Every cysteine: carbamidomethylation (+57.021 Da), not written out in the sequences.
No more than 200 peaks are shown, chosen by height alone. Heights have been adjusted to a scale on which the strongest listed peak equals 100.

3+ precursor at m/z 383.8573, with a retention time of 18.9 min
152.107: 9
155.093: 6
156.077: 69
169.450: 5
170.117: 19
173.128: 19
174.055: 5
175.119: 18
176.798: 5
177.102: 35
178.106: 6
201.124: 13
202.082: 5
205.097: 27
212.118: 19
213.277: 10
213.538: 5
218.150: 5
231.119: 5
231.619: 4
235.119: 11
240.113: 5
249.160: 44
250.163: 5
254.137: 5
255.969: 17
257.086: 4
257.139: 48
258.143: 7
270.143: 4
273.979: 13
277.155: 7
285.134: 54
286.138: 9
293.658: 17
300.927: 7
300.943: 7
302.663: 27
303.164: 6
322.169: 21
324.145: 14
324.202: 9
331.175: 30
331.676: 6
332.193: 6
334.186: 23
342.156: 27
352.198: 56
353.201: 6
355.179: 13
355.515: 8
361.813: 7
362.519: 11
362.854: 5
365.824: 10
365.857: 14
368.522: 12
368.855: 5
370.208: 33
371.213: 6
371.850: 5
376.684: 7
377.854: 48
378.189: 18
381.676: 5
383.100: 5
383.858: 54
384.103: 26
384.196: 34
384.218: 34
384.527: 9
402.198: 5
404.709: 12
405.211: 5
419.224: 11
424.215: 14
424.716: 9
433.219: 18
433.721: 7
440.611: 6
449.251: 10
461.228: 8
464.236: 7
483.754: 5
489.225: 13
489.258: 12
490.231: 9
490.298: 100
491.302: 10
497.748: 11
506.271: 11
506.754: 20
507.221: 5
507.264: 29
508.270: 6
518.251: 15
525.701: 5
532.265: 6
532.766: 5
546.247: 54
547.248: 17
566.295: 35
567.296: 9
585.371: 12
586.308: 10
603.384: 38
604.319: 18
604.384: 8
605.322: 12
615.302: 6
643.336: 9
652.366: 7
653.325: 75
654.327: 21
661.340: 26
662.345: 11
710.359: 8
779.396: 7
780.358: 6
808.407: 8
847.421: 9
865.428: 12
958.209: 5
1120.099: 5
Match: HFGFGPHK[hydroxyisobutyryl]H
Probability: 90%
Modified residues: hydroxyisobutyrylation on K8 | Elemental formula: C55H72N16O12 | Calculated mass: 1148.5516 Da | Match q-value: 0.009 | Precursor neutral mass: 1148.550 Da
What each peak is:
* 156.077 = y1
* 254.137 = y3++
* 257.139 = a2
* 258.143 = a2 iso1
* 270.143 = y6+++
* 285.134 = b2
* 286.138 = b2 iso1
* 302.663 = y4++
* 303.164 = y4++ iso1
* 324.145 = b3-H2O
* 331.175 = y5++
* 331.676 = y5++ iso1
* 342.156 = b3
* 352.198 = y2-H2O
* 353.201 = y2-H2O iso1
* 370.208 = y2
* 371.213 = y2 iso1
* 377.854 = prec-H2O+++
* 378.189 = prec-H2O+++ iso1
* 381.676 = b7-H2O++
* 383.858 = prec+++
* 384.196 = prec+++ iso1
* 384.527 = prec+++ iso2
* 404.709 = y6++
* 405.211 = y6++ iso1
* 433.219 = y7++
* 433.721 = y7++ iso1
* 449.251 = int. PHK[hydroxyisobutyryl]
* 461.228 = a4
* 489.225 = b4
* 489.258 = y3-H2O
* 490.231 = b4 iso1
* 497.748 = b8++
* 506.271 = int. GPHK[hydroxyisobutyryl]
* 506.754 = y8++
* 507.264 = y3
* 508.270 = y3 iso1
* 518.251 = a5
* 546.247 = b5
* 547.248 = b5 iso1
* 586.308 = y4-H2O
* 604.319 = y4
* 605.322 = y4 iso1
* 661.340 = y5
* 662.345 = y5 iso1
* 780.358 = b7
* 808.407 = y6
* 865.428 = y7

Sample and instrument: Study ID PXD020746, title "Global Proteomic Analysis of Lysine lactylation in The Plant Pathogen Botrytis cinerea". Sample conditions: organism: Botrytis cinerea; strain: B05.10; material: mycelium; genotype: wild type; medium: YEPD; extract: anti-lactyllysine enriched tryptic peptides. Digested with trypsin. Acquisition details: instrument Q Exactive HF, fragmentation HCD.